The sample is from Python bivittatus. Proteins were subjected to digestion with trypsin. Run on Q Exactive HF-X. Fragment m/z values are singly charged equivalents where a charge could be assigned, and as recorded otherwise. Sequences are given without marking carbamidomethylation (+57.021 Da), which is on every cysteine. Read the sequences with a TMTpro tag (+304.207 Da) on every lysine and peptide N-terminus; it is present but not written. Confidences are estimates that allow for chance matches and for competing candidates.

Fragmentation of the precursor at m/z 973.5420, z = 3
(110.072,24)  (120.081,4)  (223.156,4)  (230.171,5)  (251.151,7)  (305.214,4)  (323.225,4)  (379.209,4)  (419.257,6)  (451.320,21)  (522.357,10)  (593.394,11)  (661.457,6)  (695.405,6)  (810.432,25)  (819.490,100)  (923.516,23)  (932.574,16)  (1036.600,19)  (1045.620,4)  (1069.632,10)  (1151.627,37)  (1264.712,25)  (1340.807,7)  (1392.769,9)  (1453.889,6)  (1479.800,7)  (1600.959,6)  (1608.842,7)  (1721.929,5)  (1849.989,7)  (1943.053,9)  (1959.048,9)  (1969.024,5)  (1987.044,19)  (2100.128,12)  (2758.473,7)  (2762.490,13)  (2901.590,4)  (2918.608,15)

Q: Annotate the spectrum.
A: y1 at 451.320; y2 at 522.357; y3 at 593.394; y5 at 819.490; y6 at 932.574; y7 at 1069.632; b1 at 419.257; b3 at 695.405; b4 at 810.432; b5 at 923.516; b6 at 1036.600; b7 at 1151.627; b8 at 1264.712; b9 at 1392.769; b10 at 1479.800; b11 at 1608.842; b12 at 1721.929; b13 at 1849.989; b14 at 1987.044; b15 at 2100.128; b14-H2O at 1969.024; a14 at 1959.048; precursor at 2918.608; int HL-CO at 223.156; int HL at 251.151; int LQH at 379.209; imm H at 110.072; cleaved tag at 305.214

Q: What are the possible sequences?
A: NYLDILDIQSELQHLPEAAK
Match confidence: 0.99

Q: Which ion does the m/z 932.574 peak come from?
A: The ion observed at m/z 932.574 is y6. It represents the last 6 residues (LPEAAK), charge 1+.

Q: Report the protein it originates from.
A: Disheveled-associated activator of morphogenesis 2 (LOC103064625, A0A9F3W0I6), residues 815 to 834.